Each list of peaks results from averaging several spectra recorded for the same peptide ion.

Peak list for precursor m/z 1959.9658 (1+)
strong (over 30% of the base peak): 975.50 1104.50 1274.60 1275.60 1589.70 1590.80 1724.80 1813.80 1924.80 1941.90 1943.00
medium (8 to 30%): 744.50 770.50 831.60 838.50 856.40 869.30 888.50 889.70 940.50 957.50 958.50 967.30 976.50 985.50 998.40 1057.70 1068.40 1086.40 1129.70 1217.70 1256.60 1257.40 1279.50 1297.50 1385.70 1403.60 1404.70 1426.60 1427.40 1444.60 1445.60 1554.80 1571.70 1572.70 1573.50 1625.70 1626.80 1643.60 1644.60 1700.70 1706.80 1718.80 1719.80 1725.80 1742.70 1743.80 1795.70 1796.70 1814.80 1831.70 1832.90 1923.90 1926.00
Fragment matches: 856.40 b8, 888.50 y9, 957.50 a9 or y10-H2O, 967.30 b9-H2O, 975.50 y10, 976.50 y10 M+1, 985.50 b9, 1086.40 y11-H2O, 1104.50 y11, 1256.60 y13-H2O, 1257.40 y13-H2O M+1, 1274.60 y13, 1275.60 y13 M+1, 1297.50 b13-H2O, 1385.70 y14-H2O, 1403.60 y14, 1404.70 y14 M+1, 1426.60 b14-H2O, 1427.40 b14-H2O M+1, 1444.60 b14, 1445.60 b14 M+1, 1571.70 y15-H2O, 1572.70 b15, 1573.50 b15 M+1, 1589.70 y15, 1590.80 y15 M+1, 1625.70 b16-H2O, 1626.80 b16-H2O M+1, 1643.60 b16, 1644.60 b16 M+1, 1700.70 y16-H2O, 1718.80 y16, 1719.80 y16 M+1, 1724.80 b17-H2O, 1725.80 b17-H2O M+1, 1742.70 b17, 1743.80 b17 M+1, 1795.70 b18-H2O, 1796.70 b18-H2O M+1, 1813.80 b18, 1814.80 b18 M+1, 1941.90 precursor-H2O
Candidate: GAIEWEGIESGSVEQAVAK
Match confidence: 99%
Monoisotopic mass: 1958.9585 Da | Source protein: Ovotransferrin (P02789) | Residues: 155-173

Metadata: Source species: Gallus gallus. Fragmentation by CID. MS2 resolution: low (0.5 m/z tolerance).